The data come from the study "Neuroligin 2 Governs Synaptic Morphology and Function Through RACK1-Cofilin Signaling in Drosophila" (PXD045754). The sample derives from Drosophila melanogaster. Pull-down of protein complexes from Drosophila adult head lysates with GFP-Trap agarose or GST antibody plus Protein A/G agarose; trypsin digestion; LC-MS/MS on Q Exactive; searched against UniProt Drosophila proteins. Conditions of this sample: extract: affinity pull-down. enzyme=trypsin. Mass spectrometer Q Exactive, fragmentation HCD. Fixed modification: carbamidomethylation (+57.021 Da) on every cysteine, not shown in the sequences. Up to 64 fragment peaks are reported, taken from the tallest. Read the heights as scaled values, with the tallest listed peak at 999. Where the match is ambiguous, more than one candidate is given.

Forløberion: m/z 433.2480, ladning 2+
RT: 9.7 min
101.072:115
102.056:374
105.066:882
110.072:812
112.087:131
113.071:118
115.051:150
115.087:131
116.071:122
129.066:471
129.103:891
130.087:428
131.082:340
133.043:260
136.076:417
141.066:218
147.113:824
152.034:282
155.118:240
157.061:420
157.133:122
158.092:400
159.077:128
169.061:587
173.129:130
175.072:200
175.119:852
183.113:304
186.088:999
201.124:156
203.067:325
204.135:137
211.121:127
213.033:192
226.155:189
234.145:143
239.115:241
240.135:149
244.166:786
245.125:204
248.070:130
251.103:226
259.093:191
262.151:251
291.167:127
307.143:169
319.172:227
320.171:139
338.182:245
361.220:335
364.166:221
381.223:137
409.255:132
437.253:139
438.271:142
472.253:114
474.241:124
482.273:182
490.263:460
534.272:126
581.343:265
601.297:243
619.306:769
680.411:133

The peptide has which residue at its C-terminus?
The residue is lysine (K).

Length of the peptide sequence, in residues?
The peptide is 8 residues long.

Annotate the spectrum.
147.113: y1 +K, 244.166: y2 +P, 381.223: y3 +H, 482.273: y4 +T, 581.343: y5 +V, 680.411: y6 +V, 186.088: b2 +GQ, 129.103: y1-18, 130.087: y1-17, 226.155: y2-18, 169.061: b2-17, 158.092: a2, 320.171: VTH-18 internal, 338.182: VTH internal, 437.253: VVTH internal, 101.072: imm. Q, 110.072: imm. H

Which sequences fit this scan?
GQVVTHPK, secure, 99%

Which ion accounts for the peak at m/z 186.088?
The m/z 186.088 peak is b2, meaning the first 2 residues (GQ), charge 1+.